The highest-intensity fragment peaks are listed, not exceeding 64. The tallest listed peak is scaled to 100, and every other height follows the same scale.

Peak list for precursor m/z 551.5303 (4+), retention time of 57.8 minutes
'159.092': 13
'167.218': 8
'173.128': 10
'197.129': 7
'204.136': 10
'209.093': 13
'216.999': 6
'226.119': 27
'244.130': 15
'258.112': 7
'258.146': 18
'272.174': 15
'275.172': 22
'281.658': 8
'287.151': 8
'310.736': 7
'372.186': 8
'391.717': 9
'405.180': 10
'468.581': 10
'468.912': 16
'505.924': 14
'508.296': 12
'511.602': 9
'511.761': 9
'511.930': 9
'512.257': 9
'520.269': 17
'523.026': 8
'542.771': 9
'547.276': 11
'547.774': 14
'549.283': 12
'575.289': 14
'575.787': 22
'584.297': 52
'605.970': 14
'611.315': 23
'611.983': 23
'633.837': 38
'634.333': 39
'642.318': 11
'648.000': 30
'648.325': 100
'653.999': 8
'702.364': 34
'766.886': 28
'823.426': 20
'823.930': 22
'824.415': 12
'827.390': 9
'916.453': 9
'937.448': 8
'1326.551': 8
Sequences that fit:
* DKQWLEHVQQEEQPRPR	very high, 99%
Error: -0.4 ppm
Share of listed intensity explained: 54%
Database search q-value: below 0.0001
Taxon: Mus musculus
Precursor neutral mass: 2202.092 Da
Peak annotations: immonium W at 159.092; b2-H2O at 226.119; b2 at 244.130; y2 at 272.174; b3 at 372.186; y6++ at 391.717; y11+++ at 468.581; y11+++ M+1 at 468.912; y4-NH3 at 508.296; y8-NH3++ at 511.761; y8++ at 520.269; precursor-NH3++++ at 547.276; y13+++ at 549.283; y9-H2O++ at 575.289; y9-NH3++ at 575.787; y9++ at 584.297; y14+++ at 611.315; y10++ at 633.837; y10++ M+1 at 634.333; y15+++ at 653.999; y11++ at 702.364; y12++ at 766.886; y13++ at 823.426; y13++ M+1 at 823.930; y14++ at 916.453; b7 at 937.448

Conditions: The sample derives from Mus musculus. Protease for the digest: trypsin. Spectra were acquired by HCD fragmentation; the instrument was Orbitrap Exploris 480.